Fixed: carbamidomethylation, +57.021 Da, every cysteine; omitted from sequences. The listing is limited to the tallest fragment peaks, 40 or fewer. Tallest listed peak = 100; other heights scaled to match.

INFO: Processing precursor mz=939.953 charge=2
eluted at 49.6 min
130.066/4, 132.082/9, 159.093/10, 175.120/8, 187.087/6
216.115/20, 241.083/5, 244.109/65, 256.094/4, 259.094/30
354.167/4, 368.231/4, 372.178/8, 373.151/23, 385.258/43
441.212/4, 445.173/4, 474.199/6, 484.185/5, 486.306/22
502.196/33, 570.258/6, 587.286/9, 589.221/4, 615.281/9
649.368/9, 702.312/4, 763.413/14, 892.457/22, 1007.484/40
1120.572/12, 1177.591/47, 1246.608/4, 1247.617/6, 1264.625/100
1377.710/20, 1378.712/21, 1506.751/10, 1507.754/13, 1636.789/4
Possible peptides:
1. GWEEISGLDENYTPIR (near certain, 99%)
Modifications: none
Monoisotopic mass: 1877.8796 Da
Cleavages seen: 13 of 15
Source protein: Ephrin type-A receptor 7 (EPHA7, Q15375)
Position in protein: 54-69
Species: Homo sapiens
Measured neutral mass: 1877.891 Da
Identified fragments: imm. W (159.093), y1 (175.120), a2 (216.115), internal-EE-H2O (241.083), b2 (244.109), internal-EE (259.094), internal-EEI-H2O (354.167), y3-NH3 (368.231), internal-EEI (372.178), b3 (373.151), y3 (385.258), internal-WEE (445.173), a4 (474.199), b4-H2O (484.185), y4 (486.306), b4 (502.196), a5 (587.286), b5 (615.281), y5 (649.368), b6 (702.312), y6 (763.413), y7 (892.457), y8 (1007.484), y9 (1120.572), y10 (1177.591), y11-H2O (1246.608), y11-H2O isotope (1247.617), y11 (1264.625), y12 (1377.710), y12 isotope (1378.712), y13 (1506.751), y13 isotope (1507.754)

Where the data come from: Species of origin: Homo sapiens. Precursors were fragmented using HCD.